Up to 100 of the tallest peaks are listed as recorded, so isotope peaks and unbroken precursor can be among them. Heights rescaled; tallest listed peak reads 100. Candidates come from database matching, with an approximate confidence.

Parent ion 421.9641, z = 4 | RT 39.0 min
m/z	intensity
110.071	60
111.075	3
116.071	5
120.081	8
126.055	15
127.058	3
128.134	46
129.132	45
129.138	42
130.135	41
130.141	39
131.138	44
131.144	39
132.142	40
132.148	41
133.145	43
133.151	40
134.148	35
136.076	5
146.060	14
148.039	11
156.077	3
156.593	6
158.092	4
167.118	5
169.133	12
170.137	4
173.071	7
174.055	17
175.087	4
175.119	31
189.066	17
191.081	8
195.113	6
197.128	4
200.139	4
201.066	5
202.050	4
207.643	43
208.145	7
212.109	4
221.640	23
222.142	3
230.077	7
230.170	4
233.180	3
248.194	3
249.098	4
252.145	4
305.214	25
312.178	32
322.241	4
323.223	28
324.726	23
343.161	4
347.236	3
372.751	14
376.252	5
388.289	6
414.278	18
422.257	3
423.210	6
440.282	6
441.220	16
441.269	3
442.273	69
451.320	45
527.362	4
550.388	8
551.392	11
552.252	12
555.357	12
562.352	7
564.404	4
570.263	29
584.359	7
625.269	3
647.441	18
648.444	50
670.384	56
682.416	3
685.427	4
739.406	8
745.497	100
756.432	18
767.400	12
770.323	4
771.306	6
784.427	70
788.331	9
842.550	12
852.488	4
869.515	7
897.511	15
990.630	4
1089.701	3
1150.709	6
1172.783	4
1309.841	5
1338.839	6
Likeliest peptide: [TMTpro]-HLDNLW[Dioxidation]EEHR
ID confidence: 0.90
PTMs: a TMTpro tag on the N-terminus and dioxidation on W6 | Molecular formula: C67[13C]7H110N20[15N]2O23 | Theoretical neutral mass: 1683.8290 Da | Mass error: -1.0 ppm | Cleavages seen: 9 of 9 | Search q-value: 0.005
Interpreted peaks:
m/z 110.071: immonium H
m/z 111.075: immonium H 13C
m/z 128.134: reporter ion
m/z 129.132: reporter ion
m/z 129.138: reporter ion
m/z 130.135: reporter ion
m/z 130.141: reporter ion
m/z 131.138: reporter ion
m/z 131.144: reporter ion
m/z 132.142: reporter ion
m/z 132.148: reporter ion
m/z 133.145: reporter ion
m/z 133.151: reporter ion
m/z 134.148: reporter ion
m/z 156.593: y2 2+
m/z 158.092: y1-NH3
m/z 175.119: y1
m/z 212.109: y3-H2O 2+
m/z 221.640: b1 2+
m/z 222.142: b1 2+ 13C
m/z 230.077: int DN
m/z 305.214: tag ion
m/z 312.178: y2
m/z 343.161: int LDN
m/z 414.278: a1
m/z 423.210: y3-H2O
m/z 441.220: y3
m/z 442.273: b1
m/z 527.362: a2
m/z 552.252: y4-H2O
m/z 555.357: b2
m/z 570.263: y4
m/z 670.384: b3
m/z 756.432: a4
m/z 767.400: b4-NH3
m/z 770.323: y5-H2O
m/z 771.306: y5-NH3
m/z 784.427: b4
m/z 788.331: y5
m/z 869.515: a5
m/z 897.511: b5

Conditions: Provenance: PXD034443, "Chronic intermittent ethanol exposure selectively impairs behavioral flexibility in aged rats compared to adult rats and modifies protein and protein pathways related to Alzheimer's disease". Sample species: Rattus norvegicus. Recorded for this sample: material: hippocampus; time: aged (70 weeks old at start); tmt mix: ethanol gavage and water gavage rats; fraction: 19. The protease used was trypsin. Spectrometer: Q Exactive HF.